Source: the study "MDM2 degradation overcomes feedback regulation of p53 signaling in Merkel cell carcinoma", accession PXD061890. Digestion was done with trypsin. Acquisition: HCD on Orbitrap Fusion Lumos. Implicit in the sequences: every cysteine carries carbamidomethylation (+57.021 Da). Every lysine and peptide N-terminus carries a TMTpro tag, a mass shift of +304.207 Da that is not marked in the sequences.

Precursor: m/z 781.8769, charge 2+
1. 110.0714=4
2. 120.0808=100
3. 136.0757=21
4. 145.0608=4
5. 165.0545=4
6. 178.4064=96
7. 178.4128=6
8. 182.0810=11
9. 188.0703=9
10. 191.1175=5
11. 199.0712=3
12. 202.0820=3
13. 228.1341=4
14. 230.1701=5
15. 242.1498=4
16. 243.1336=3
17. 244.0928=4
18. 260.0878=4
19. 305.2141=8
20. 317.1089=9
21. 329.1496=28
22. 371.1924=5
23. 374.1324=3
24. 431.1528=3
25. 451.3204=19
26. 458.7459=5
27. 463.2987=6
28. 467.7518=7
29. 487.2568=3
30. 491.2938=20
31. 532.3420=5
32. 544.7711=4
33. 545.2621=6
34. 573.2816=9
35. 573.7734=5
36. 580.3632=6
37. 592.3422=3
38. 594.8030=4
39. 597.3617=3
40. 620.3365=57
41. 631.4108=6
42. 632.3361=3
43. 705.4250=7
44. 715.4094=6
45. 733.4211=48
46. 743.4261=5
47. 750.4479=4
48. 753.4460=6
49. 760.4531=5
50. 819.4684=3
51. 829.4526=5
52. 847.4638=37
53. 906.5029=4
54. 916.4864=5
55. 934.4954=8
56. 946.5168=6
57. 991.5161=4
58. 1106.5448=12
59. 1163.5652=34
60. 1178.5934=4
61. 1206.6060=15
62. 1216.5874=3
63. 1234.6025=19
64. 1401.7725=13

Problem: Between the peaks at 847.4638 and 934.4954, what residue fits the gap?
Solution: The residue mass of serine (S) is 87.0320, which matches the gap of 87.0316.

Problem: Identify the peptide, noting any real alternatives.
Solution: WELNSGDGAFY (confidence 99%)

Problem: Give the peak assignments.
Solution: [(120.0808, "imm(F)"), (620.3365, "b2"), (733.4211, "b3"), (847.4638, "b4"), (1163.5652, "b8"), (329.1496, "y2"), (136.0757, "imm(Y)"), (491.2938, "b1"), (1234.6025, "b9"), (1206.6060, "a9"), (1106.5448, "b7"), (182.0810, "y1"), (317.1089, "internal SGDG"), (934.4954, "b5"), (305.2141, "intact tag"), (705.4250, "a3"), (715.4094, "b3-H2O"), (463.2987, "a1"), (916.4864, "b5-H2O"), (829.4526, "b4-H2O"), (145.0608, "internal SG"), (244.0928, "internal DGA"), (260.0878, "internal SGD"), (228.1341, "internal LN"), (906.5029, "a5"), (991.5161, "b6"), (592.3422, "a2"), (1216.5874, "b9-H2O"), (243.1336, "internal EL"), (819.4684, "a4"), (374.1324, "internal NSGD"), (202.0820, "internal NS")]

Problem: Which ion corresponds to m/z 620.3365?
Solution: Identity of m/z 620.3365: b2 - the first 2 residues (WE), charge 1+.

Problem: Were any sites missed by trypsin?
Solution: No site was missed.

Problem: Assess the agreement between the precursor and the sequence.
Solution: Compared with the calculated m/z (781.8760), the error amounts to +1.2 ppm.